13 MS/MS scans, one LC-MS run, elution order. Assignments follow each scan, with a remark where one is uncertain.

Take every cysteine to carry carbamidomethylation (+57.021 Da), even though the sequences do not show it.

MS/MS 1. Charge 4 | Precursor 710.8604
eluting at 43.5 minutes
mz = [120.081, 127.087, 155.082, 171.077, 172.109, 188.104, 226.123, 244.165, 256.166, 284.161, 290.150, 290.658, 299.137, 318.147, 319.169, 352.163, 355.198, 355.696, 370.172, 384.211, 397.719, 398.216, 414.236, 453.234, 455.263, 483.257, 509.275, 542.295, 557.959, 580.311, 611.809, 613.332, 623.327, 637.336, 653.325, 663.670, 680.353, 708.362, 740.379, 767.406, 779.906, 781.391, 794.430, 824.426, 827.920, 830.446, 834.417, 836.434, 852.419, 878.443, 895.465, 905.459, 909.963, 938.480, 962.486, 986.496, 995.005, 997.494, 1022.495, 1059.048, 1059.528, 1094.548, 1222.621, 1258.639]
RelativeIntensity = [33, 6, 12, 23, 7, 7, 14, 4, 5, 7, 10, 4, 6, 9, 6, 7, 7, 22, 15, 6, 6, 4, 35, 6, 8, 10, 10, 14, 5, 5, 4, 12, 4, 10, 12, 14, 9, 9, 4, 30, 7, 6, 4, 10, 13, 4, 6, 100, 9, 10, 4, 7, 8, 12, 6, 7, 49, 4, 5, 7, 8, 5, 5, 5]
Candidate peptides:
  GSPGAP[Oxidation]GIAGAP[Oxidation]GFP[Oxidation]GARGPAGPQGPAGAP[Oxidation]GPK [moderate]
Fragment assignments: 836.43 -> y19++, 995.01 -> y22++, 414.24 -> y4+, 120.08 -> immonium F, 767.41 -> y9+, 171.08 -> internal P[Oxidation]G, 355.70 -> y8++, 370.17 -> b5+, 663.67 -> y22+++, 542.30 -> y6+, 827.92 -> y19-NH3++, 653.33 -> b8+, 613.33 -> y7+, 155.08 -> internal PG, 938.48 -> y21++, 483.26 -> internal P[Oxidation]GIAGA, 824.43 -> y28+++, 509.28 -> internal PGAP[Oxidation]GI, 878.44 -> y10-NH3+, 318.15 -> internal P[Oxidation]GF, 852.42 -> b11+, 909.96 -> y20++, 1059.05 -> y24++, 779.91 -> y18++, 284.16 -> y3-NH3+, 986.50 -> y22-NH3++, 352.16 -> b5-H2O+, 355.20 -> internal AP[Oxidation]GI, 299.14 -> b4+, 781.39 -> b10+, 127.09 -> internal PG-CO, 384.21 -> y9++, 834.42 -> b11-H2O+, 557.96 -> y19+++, 1022.50 -> b13+, 1094.55 -> y25++, 895.47 -> y10+, 398.22 -> internal P[Oxidation]GAR, 244.17 -> y2+

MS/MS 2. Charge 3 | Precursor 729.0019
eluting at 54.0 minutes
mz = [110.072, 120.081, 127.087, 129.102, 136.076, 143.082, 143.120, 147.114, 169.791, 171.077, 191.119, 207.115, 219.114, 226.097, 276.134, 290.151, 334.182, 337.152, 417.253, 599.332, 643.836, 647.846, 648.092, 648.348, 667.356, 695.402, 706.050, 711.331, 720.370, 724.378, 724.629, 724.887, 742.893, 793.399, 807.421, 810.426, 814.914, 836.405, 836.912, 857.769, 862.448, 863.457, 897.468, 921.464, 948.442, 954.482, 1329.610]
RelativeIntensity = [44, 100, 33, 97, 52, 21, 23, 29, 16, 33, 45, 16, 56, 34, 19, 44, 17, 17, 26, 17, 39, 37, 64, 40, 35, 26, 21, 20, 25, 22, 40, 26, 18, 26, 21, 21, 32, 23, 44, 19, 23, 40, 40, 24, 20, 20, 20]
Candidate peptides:
  FAAYFQQGDMESN[Deamidated]GKYVTK [strong]
PTMs: deamidation on N13
Bond coverage: 7 of 18
Source protein: Glucose-6-phosphate isomerase (GPI, A0ABM5EUY0)
Fragment assignments: 120.08 -> immonium F, 129.10 -> y1-H2O+, 219.11 -> b2+, 136.08 -> immonium Y, 191.12 -> a2+, 290.15 -> b3+, 897.47 -> y8+, 147.11 -> y1+, 695.40 -> y6+, 793.40 -> y7-NH3+, 810.43 -> y7+, 1329.61 -> y12+, 948.44 -> y16++

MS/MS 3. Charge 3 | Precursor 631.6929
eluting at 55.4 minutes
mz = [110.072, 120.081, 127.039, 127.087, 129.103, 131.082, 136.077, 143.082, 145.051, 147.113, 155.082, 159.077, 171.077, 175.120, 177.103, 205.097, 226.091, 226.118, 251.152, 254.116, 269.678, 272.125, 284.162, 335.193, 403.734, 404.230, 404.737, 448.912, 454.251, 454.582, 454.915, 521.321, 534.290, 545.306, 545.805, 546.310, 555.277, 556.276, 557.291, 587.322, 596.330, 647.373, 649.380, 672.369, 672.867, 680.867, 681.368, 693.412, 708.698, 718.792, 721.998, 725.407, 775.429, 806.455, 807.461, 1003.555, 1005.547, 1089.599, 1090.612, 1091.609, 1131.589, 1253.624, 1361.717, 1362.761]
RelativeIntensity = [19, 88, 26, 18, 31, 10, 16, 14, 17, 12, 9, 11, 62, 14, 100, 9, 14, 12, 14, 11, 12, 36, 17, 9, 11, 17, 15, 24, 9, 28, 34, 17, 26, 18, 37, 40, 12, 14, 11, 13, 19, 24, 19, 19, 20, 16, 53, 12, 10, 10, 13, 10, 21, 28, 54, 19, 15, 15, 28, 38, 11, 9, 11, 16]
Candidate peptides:
  HLVK[Carbamyl]QIQDLQIAQTSK [strong]
PTMs: carbamylation on K4
Bond coverage: 10 of 15
Source protein: Collagen alpha-3(VI) chain isoform X2 (COL6A3, A0A6J0UD58)
Fragment assignments: 129.10 -> y1-H2O+, 534.29 -> y5+, 647.37 -> y6+, 775.43 -> y7+, 110.07 -> immonium H, 1003.56 -> y9+, 649.38 -> b5+, 521.32 -> b4+, 1005.55 -> b8+, 251.15 -> b2+, 147.11 -> y1+, 335.19 -> y3+

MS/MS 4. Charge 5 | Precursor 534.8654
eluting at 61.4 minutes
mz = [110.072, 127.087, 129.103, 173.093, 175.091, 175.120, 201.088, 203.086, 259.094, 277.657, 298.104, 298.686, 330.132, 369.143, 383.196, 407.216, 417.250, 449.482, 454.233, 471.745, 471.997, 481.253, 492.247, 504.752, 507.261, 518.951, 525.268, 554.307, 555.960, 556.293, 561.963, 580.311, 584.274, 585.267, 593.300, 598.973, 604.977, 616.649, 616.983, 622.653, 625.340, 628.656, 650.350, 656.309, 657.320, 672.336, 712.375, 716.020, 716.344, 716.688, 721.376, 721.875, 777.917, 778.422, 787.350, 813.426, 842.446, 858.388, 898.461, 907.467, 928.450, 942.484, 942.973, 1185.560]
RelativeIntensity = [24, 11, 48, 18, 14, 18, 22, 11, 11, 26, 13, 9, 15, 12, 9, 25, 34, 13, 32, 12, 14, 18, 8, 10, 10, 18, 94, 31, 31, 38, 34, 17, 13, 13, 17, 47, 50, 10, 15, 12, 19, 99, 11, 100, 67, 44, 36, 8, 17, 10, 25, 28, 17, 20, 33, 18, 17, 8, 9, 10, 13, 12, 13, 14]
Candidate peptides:
  AIT[Dehydrated]DAAMMAEELKKEQDTSAHLER [moderate]
  AITD[Dehydrated]AAMMAEELKKEQDTSAHLER [very weak]
Fragment assignments (first sequence): 656.31 -> b7+, 628.66 -> y16+++, 525.27 -> b6+, 657.32 -> y11++, 604.98 -> y15+++, 672.34 -> y17+++, 712.38 -> y6+, 417.25 -> y3+, 561.96 -> y14+++, 787.35 -> b8+, 454.23 -> b5+, 554.31 -> y4+, 721.88 -> y12++ 13C, 277.66 -> y4++, 721.38 -> y12++, 407.22 -> y7++, 110.07 -> immonium H, 201.09 -> internal AE, 778.42 -> y13++ 13C, 625.34 -> y5+, 173.09 -> internal AE-CO, 518.95 -> y13+++, 175.12 -> y1+, 481.25 -> y12+++, 813.43 -> y7+, 842.45 -> y14++, 777.92 -> y13++, 330.13 -> internal AEE, 1185.56 -> y10+, 175.09 -> internal AM-CO, 584.27 -> y10-H2O++, 928.45 -> y8+, 942.48 -> y16++, 203.09 -> internal AM, 259.09 -> internal EE, 507.26 -> b6-H2O+, 383.20 -> b4+, 716.02 -> y18+++, 858.39 -> b9+

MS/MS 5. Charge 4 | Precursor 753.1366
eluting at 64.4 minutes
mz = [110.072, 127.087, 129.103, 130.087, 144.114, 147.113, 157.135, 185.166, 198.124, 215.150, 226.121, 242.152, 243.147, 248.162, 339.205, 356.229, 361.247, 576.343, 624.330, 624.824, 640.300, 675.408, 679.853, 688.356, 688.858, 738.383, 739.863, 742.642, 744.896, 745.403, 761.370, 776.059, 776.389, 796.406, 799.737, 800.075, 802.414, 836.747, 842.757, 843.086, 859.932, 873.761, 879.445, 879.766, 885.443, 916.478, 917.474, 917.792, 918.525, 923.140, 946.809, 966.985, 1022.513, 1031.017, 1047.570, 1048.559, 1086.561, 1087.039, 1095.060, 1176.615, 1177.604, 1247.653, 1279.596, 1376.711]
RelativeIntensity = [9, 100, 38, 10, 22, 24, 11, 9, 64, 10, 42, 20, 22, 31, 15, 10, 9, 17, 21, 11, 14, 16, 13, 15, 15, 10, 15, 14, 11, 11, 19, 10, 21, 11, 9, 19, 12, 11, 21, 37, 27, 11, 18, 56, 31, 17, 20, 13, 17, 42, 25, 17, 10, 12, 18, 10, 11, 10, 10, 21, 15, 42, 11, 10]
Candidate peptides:
  K[Carbamyl]ALQEAHQQTLDDLQAEEDKVNTLTK [strong]
PTMs: carbamylation on K1
Bond coverage: 23 of 25
Fragment assignments: 923.14 -> y24+++, 226.12 -> b2-NH3+, 1247.65 -> y11+, 129.10 -> y1-H2O+, 843.09 -> y22+++ 13C, 885.44 -> y23+++, 248.16 -> y2+, 859.93 -> y15++, 946.81 -> y25+++, 147.11 -> y1+, 144.11 -> a1+, 243.15 -> b2+, 624.33 -> y11++, 1176.62 -> y10+, 776.39 -> y20+++ 13C, 842.76 -> y22+++, 242.15 -> internal LQ, 917.47 -> b16++, 761.37 -> b13++, 800.08 -> y21+++ 13C, 1047.57 -> y9+, 918.53 -> y8+, 966.99 -> y17++, 576.34 -> y5+, 916.48 -> y16++, 675.41 -> y6+, 688.86 -> y12++ 13C, 339.21 -> b3-NH3+, 688.36 -> y12++, 679.85 -> y12-NH3++, 802.41 -> y14++, 1031.02 -> y18++, 745.40 -> y13++ 13C, 744.90 -> y13++, 215.15 -> a2+, 1022.51 -> y18-NH3++, 776.06 -> y20+++, 130.09 -> y1-NH3+, 356.23 -> b3+, 1095.06 -> y19++, 361.25 -> y3+, 799.74 -> y21+++, 110.07 -> immonium H

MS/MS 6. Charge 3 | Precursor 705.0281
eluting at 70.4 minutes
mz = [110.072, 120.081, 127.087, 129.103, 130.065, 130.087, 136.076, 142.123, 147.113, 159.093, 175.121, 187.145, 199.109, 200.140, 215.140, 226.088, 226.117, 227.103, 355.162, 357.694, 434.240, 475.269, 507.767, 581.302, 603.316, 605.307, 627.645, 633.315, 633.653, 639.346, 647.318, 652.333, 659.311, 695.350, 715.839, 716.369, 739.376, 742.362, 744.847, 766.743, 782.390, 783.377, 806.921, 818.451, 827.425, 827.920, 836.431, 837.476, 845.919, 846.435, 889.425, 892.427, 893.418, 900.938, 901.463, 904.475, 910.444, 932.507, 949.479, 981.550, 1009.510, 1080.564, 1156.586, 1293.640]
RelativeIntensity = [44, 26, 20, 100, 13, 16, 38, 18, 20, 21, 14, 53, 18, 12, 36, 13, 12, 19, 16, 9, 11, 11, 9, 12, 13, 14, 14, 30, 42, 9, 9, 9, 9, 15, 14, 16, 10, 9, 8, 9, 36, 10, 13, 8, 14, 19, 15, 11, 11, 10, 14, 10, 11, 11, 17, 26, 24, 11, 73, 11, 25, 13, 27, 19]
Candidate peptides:
  ITPEQLHHFVQSNFTSAR via the M+1 peak [very strong]
PTMs: none
Bond coverage: 13 of 17
Source protein: Cytochrome b-c1 complex subunit 2, mitochondrial (UQCRC2, A0A6J0U360)
Fragment assignments: 949.48 -> y16++, 187.15 -> a2+, 110.07 -> immonium H, 633.65 -> y16+++ 13C, 215.14 -> b2+, 782.39 -> y7+, 633.32 -> y16+++, 1156.59 -> y10+, 120.08 -> immonium F, 1009.51 -> y9+, 910.44 -> y8+, 827.92 -> y14-NH3++, 1293.64 -> y11+, 227.10 -> internal PE, 199.11 -> internal TP, 355.16 -> internal PEQ, 836.43 -> y14++, 695.35 -> y6+, 605.31 -> internal PEQLH, 827.43 -> y14-H2O++, 175.12 -> y1+, 715.84 -> y12++, 581.30 -> y5+, 434.24 -> y4+, 893.42 -> y8-NH3+, 900.94 -> y15++, 892.43 -> y8-H2O+, 742.36 -> internal PEQLHH, 647.32 -> y11++

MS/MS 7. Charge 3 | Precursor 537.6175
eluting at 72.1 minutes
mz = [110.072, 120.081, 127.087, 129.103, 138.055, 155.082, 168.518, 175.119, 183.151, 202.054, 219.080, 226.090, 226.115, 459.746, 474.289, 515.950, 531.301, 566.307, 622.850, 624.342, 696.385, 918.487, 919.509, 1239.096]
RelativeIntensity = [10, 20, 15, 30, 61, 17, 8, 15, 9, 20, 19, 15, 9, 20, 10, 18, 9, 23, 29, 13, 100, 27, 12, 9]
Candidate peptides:
  AM[Oxidation]FLGRPPGFTPFR via the M+1 peak [strong]
PTMs: oxidation on M2
Bond coverage: 5 of 13
Source protein: T-kininogen 1-like (LOC110088341, A0A6J0V005)
Fragment assignments: 696.39 -> y12++, 622.85 -> y11++, 918.49 -> y8+, 566.31 -> y10++, 459.75 -> y8++, 120.08 -> immonium F, 219.08 -> b2+, 515.95 -> prec-CH4SO+++, 155.08 -> b2-CH4SO+, 175.12 -> y1+

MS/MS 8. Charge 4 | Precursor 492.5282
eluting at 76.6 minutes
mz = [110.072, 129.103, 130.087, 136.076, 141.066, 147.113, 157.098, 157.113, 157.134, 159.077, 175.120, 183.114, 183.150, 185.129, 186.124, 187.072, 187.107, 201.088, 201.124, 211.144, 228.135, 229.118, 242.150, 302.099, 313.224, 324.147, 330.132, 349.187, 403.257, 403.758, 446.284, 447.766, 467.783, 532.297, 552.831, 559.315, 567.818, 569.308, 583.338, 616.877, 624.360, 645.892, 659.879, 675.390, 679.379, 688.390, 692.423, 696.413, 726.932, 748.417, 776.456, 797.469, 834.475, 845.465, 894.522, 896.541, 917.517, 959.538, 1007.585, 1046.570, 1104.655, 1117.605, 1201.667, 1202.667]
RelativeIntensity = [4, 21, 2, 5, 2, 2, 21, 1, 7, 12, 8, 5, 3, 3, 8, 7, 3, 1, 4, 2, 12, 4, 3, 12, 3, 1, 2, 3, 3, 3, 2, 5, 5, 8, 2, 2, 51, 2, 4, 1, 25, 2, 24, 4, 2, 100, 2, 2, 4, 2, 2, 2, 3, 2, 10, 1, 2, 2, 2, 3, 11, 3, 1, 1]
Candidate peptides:
  IDADVYGKPLPTIHWLK via the M+1 peak [strong]
PTMs: none
Bond coverage: 12 of 16
Source protein: Titin (TTN, A0ABM5EUM0)
Fragment assignments: 129.10 -> y1-H2O+, 1104.66 -> y9+, 894.52 -> y7+, 136.08 -> immonium Y, 447.77 -> y7++, 229.12 -> b2+, 583.34 -> y4+, 726.93 -> y12++, 110.07 -> immonium H, 201.12 -> a2+, 147.11 -> y1+, 679.38 -> y5-NH3+, 446.28 -> y3+, 696.41 -> y5+, 130.09 -> y1-NH3+, 776.46 -> y13++, 552.83 -> y9++, 797.47 -> y6+, 1007.59 -> y8+, 616.88 -> y10++

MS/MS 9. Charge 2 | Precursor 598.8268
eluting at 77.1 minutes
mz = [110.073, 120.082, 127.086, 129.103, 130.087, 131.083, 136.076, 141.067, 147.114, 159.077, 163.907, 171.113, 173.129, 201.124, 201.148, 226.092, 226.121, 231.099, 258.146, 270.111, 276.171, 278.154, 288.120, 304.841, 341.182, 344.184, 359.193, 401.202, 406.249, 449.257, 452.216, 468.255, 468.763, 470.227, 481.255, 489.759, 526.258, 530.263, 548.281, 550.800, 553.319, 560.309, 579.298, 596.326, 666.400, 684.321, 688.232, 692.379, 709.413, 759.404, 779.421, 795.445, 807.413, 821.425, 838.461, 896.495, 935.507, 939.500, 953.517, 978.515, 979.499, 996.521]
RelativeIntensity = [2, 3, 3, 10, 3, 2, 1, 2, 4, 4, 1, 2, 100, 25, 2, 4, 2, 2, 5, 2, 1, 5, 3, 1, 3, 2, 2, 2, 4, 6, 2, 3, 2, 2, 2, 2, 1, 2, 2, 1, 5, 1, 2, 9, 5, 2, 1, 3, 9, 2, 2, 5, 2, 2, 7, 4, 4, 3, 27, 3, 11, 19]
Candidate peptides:
  SLGTELFK[Carbamyl]MK [strong]
PTMs: carbamylation on K8
Bond coverage: 8 of 9
Fragment assignments: 173.13 -> a2+, 201.12 -> b2+, 996.52 -> y8+, 979.50 -> y8-NH3+, 129.10 -> y1-H2O+, 709.41 -> y5+, 596.33 -> y4+, 838.46 -> y6+, 449.26 -> y3+, 258.15 -> b3+, 278.15 -> y2+, 159.08 -> internal GT, 147.11 -> y1+, 939.50 -> y7+, 120.08 -> immonium F, 978.52 -> y8-H2O+, 288.12 -> internal GTE, 341.18 -> b4-H2O+, 130.09 -> y1-NH3+, 692.38 -> y5-NH3+, 821.43 -> y6-NH3+, 579.30 -> y4-NH3+, 131.08 -> internal GT-CO, 401.20 -> internal LGTE, 141.07 -> internal GT-H2O, 231.10 -> internal TE, 270.11 -> internal GTE-H2O, 470.23 -> b5-H2O+, 359.19 -> b4+, 489.76 -> y8-H2O++, 344.18 -> internal TEL, 171.11 -> internal LG

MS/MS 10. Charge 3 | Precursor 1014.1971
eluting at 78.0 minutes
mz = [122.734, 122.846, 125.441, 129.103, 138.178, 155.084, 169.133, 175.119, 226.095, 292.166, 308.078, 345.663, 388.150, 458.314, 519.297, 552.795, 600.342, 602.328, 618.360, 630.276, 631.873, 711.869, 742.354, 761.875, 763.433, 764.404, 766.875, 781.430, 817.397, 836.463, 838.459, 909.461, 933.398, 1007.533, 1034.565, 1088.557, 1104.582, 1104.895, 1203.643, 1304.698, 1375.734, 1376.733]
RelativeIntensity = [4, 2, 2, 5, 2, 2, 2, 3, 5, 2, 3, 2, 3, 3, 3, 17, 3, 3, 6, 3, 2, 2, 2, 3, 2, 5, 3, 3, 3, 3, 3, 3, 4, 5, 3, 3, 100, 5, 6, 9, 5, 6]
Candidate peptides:
  QYKVVYGPVSGGADELATVPGNTNYAVLR via the M+2 peak [strong]
PTMs: none
Bond coverage: 13 of 28
Source protein: Collagen alpha-1(XII) chain isoform X1 (COL12A1, A0ABM5GDJ7)
Fragment assignments: 1104.58 -> y10+, 552.80 -> y10++, 1304.70 -> y12+, 1203.64 -> y11+, 618.36 -> b5+, 1376.73 -> y13+ 13C, 764.40 -> b6-NH3+, 1007.53 -> y9+, 1375.73 -> y13+, 175.12 -> y1+, 836.46 -> y7+, 1034.57 -> b9+, 909.46 -> b18-H2O++, 602.33 -> y11++, 838.46 -> b7+, 519.30 -> b4+, 781.43 -> b6+, 600.34 -> b5-H2O+, 766.88 -> b15-H2O++, 458.31 -> y4+, 292.17 -> internal YK, 155.08 -> internal GP

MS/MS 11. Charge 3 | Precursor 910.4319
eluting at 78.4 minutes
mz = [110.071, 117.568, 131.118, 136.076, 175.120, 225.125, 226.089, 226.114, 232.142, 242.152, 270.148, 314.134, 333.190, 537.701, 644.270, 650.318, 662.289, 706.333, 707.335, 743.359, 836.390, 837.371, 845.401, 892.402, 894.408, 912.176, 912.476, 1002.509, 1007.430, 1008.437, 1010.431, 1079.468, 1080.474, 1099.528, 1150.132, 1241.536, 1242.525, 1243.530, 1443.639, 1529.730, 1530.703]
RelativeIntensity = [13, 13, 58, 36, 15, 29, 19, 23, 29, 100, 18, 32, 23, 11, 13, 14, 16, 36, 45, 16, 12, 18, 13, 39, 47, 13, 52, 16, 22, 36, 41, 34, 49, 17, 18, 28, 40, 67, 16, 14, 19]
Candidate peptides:
  LQPDTPYSVTVSSIYADGEGGQMTGR [strong]
PTMs: none
Bond coverage: 8 of 25
Fragment assignments: 242.15 -> b2+, 892.40 -> y9+, 706.33 -> y7+, 136.08 -> immonium Y, 225.13 -> b2-NH3+, 232.14 -> y2+, 1241.54 -> y12+, 333.19 -> y3+, 1007.43 -> y10+, 175.12 -> y1+

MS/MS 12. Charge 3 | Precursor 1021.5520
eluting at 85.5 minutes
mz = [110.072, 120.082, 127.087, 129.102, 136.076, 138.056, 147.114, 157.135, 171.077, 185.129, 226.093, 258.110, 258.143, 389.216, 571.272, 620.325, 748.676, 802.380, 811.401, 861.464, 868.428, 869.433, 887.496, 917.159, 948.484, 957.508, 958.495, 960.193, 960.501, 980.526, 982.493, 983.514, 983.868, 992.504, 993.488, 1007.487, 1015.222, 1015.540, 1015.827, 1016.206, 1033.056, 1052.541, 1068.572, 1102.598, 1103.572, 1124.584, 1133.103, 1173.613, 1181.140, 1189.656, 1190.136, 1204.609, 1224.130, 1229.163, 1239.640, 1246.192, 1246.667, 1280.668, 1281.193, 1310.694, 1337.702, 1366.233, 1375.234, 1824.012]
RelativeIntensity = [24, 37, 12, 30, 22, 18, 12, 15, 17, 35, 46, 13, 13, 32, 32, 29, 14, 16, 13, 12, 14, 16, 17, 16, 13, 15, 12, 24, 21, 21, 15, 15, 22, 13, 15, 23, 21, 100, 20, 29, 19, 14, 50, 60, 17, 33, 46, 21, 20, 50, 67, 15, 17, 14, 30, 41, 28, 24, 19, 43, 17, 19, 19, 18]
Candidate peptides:
  LAEQELLEATERVNLLHSQNTGLINQK via the M+1 peak [very strong]
PTMs: none
Bond coverage: 16 of 26
Fragment assignments: 1015.54 -> y9+, 1102.60 -> y10+, 1189.66 -> y21++, 1068.57 -> y19++, 1133.10 -> y20++, 1310.69 -> y23++, 1246.19 -> y22++, 185.13 -> b2+, 1124.58 -> y20-NH3++, 571.27 -> b5+, 389.22 -> y3+, 1239.64 -> y11+, 129.10 -> y1-H2O+, 620.33 -> y11++, 110.07 -> immonium H, 1280.67 -> b23++, 980.53 -> b17++, 1015.22 -> prec-H2O+++, 1181.14 -> y21-NH3++, 1366.23 -> y24-NH3++, 1033.06 -> y18++, 1224.13 -> b22++, 887.50 -> y8+, 157.14 -> a2+, 983.51 -> y26+++, 258.11 -> internal EQ, 258.14 -> y2-NH3+, 147.11 -> y1+

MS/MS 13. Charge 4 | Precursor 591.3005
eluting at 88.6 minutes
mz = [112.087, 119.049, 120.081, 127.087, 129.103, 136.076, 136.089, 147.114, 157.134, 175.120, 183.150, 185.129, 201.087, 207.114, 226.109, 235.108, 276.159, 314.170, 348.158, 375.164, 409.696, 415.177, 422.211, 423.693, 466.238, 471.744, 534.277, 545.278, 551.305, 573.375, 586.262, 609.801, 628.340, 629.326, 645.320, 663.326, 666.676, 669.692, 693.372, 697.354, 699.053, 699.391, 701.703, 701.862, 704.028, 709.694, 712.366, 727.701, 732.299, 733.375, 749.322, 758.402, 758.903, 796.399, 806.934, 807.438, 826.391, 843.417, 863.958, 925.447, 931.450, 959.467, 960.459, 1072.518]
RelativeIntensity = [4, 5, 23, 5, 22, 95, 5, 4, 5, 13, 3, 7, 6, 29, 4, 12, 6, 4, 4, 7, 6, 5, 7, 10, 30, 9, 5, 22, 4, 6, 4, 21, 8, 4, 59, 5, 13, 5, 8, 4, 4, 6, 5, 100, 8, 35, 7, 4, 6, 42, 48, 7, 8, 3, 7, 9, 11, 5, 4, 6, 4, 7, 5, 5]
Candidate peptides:
  YAEDRNPLLAEFVYEYGRR via the M+1 peak [very strong]
PTMs: none
Bond coverage: 15 of 18
Source protein: Alpha-fetoprotein-like (LOC110089944, A0A6J0VBV7)
Fragment assignments: 701.86 -> y11++, 136.08 -> immonium Y, 645.32 -> y10++, 749.32 -> b6+, 733.38 -> y18+++, 709.69 -> y17+++, 207.11 -> a2+, 120.08 -> immonium F, 545.28 -> y8++, 609.80 -> y9++, 666.68 -> y16+++, 175.12 -> y1+, 235.11 -> b2+, 826.39 -> y6-NH3+, 423.69 -> b7++, 807.44 -> y13++ 13C, 471.74 -> y7++, 758.90 -> y12++ 13C, 628.34 -> y15+++, 375.16 -> b6++, 758.40 -> y12++, 422.21 -> y6++, 185.13 -> internal LA, 806.93 -> y13++, 959.47 -> b8+, 201.09 -> internal AE, 276.16 -> y4++, 732.30 -> b6-NH3+, 925.45 -> y7-NH3+, 415.18 -> b7-NH3++, 534.28 -> y4-NH3+, 1072.52 -> y8-NH3+, 843.42 -> y6+, 663.33 -> y5-NH3+, 157.13 -> internal LA-CO, 348.16 -> internal AEF, 551.31 -> y4+, 112.09 -> immonium R-NH3, 863.96 -> y14++, 314.17 -> internal LAE

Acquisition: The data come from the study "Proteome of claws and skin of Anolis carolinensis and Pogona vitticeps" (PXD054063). Species listed for the study: Anolis carolinensis and Pogona vitticeps. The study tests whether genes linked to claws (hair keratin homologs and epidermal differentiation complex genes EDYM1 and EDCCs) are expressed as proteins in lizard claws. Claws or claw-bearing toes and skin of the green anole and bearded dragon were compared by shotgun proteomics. Sample conditions: material: back skin. The protease here was trypsin. Instrument: Orbitrap Exploris 480; fragmentation: HCD.